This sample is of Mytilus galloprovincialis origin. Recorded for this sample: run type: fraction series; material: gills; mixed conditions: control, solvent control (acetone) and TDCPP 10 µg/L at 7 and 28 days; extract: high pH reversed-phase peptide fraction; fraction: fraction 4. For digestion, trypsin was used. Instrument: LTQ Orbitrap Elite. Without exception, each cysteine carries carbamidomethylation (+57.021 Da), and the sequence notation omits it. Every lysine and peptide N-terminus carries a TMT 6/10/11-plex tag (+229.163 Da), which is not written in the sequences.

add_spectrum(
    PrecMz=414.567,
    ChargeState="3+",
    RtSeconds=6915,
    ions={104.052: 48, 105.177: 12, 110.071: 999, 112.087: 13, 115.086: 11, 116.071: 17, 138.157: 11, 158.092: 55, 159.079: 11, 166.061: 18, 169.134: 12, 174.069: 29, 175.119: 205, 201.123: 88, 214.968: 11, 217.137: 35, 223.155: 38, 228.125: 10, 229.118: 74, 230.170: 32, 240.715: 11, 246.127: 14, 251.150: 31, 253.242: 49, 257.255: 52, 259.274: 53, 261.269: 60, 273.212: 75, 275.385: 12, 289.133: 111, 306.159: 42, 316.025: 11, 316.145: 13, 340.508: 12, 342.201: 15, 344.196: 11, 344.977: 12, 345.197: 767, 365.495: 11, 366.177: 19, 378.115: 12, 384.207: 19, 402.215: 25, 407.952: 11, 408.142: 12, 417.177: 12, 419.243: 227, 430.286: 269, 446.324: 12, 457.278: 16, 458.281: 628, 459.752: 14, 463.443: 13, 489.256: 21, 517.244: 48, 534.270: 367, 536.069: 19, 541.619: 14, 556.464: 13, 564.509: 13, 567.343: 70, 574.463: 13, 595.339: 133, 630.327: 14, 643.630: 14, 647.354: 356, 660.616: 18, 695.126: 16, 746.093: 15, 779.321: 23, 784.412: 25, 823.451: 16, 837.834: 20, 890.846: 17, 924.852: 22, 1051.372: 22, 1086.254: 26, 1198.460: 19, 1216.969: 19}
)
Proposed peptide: DLHLDLMR [99%]
Mods: only the fixed ones
Elemental formula: C51[13C]4H93N14[15N]O15S
Calculated monoisotopic mass: 1240.6801 Da
Matched intensity: 82%
From protein: Coiled-coil domain-containing protein 170 (MGAL_10B083858, A0A8B6BSQ3)
Location: 606-613
Protein's organism: Mytilus galloprovincialis
Precursor neutral mass: 1240.679 Da
Residues whose order the peaks leave open: none
What each peak is:
104.05  imm M
110.07  imm H
112.09  imm R-NH3
158.09  y1-NH3+
175.12  y1+
201.12  internal LD-CO
223.16  internal LH-CO
229.12  internal LD
230.17  tag ion
251.15  internal LH
289.13  y2-NH3+
306.16  y2+
342.20  internal LDL
345.20  b1+
366.18  internal HLD
402.22  y3-NH3+
419.24  y3+
430.29  a2+
458.28  b2+
517.24  y4-NH3+
534.27  y4+
567.34  a3+
595.34  b3+
630.33  y5-NH3+
647.35  y5+
784.41  y6+
823.45  b5+